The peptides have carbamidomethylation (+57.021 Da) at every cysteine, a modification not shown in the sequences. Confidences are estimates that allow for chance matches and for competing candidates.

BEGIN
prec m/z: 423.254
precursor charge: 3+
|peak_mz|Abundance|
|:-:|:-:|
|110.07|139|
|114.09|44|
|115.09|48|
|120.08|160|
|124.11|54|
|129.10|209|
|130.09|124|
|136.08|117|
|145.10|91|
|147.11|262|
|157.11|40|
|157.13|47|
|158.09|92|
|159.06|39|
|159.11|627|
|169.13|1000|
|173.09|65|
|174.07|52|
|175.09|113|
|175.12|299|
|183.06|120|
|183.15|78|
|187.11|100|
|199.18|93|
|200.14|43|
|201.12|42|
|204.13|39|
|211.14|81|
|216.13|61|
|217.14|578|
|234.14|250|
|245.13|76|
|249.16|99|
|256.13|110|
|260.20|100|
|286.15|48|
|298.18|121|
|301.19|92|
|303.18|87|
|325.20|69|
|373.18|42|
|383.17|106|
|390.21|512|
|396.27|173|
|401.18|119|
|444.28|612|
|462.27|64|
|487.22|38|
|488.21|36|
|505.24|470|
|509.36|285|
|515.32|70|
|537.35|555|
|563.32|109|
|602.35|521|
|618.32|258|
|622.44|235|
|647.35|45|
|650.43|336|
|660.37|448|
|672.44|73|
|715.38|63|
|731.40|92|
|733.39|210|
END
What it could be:
1. RPAVILLDSGAR - 99%
Modifications: none
Formula: C55H98N18O16
Theoretical neutral mass: 1266.7408 Da
Matched intensity: 31%
Bond coverage: 7 of 11
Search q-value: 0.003
Neutral mass: 1266.740 Da
Order taken from the database: R1-A3, V4-I5, G10-A11
Explained peaks:
y1-H2O: 157.11
y1-NH3: 158.09
y1: 175.12
y3-NH3: 286.15
y3: 303.18
b3: 325.20
y4-NH3: 373.18
y4: 390.21
y5-H2O: 487.22
y5-NH3: 488.21
y5: 505.24
a5: 509.36
b5: 537.35
y6: 618.32
a6: 622.44
b6: 650.43
y7: 731.40

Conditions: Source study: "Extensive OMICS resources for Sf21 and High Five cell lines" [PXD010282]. The study covers Spodoptera frugiperda and Trichoplusia ni. Recorded for this sample: strain: Sf21; material: cells; extract: tryptic peptides, high pH reversed-phase prefractionated; method: MaxQuant Andromeda peak list, HCD FTMS. Proteins were proteolysed with trypsin. These are deconvoluted peaks, so an ion of higher charge, the precursor included, can appear at its 1+ m/z.